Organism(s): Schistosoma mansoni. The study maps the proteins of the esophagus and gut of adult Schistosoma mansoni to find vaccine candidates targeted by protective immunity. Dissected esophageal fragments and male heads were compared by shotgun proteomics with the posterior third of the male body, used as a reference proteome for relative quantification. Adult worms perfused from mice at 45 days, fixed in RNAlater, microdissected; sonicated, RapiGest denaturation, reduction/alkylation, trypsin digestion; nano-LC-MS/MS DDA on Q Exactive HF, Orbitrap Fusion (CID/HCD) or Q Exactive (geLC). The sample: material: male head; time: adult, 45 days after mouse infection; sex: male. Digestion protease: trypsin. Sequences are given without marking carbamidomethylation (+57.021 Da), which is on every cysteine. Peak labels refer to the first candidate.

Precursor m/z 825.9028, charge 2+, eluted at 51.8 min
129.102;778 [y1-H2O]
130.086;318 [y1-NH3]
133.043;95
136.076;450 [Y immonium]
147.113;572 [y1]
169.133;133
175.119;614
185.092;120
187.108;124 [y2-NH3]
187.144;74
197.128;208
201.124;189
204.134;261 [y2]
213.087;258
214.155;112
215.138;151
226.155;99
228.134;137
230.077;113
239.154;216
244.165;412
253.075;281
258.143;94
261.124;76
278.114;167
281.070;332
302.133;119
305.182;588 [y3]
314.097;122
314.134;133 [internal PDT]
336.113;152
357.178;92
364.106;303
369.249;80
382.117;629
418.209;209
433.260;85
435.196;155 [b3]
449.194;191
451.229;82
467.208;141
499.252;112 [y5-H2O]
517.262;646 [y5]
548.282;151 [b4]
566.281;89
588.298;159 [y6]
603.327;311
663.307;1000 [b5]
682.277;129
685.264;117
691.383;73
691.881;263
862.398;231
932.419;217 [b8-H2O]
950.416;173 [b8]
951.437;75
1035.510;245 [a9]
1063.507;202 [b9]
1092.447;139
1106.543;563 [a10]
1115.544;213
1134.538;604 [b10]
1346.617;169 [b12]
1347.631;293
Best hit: YRDIN[Deamidated]GETIAPDTGK
Match probability: 0.99
Modifications: deamidation on N5
Calculated mass: 1649.7897 Da
Intensity explained: 49%
Bond coverage: 9 of 14
Protein match: Protein kinase domain-containing protein (A0A3Q0KTA0)
Location: 115-129
Organism: Schistosoma mansoni